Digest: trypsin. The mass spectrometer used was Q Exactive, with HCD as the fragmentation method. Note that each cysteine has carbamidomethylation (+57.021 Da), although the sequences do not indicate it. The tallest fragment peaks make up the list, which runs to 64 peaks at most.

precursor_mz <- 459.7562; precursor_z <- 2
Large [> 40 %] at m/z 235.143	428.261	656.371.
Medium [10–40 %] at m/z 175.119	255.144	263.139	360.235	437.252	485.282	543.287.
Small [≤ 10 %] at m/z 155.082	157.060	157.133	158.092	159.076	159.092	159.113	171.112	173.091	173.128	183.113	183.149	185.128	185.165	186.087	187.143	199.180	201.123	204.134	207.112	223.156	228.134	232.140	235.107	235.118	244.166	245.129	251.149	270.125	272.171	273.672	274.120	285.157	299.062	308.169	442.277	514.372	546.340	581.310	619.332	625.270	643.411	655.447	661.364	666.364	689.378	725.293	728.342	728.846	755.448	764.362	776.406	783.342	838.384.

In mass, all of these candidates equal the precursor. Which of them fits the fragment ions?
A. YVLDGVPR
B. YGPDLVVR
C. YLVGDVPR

YVLDGVPR, labeled A. A count of matched b and y ions gives 6 for A, 2 for B and 4 for C.

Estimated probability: 0.99
Explained peaks: y(1)-NH3 = 158.092, y(1) = 175.119, a(2) = 235.143, b(2)-H2O = 245.129, y(2)-NH3 = 255.144, b(2) = 263.139, y(2) = 272.171, y(4) = 428.261, y(5) = 543.287, y(6) = 656.371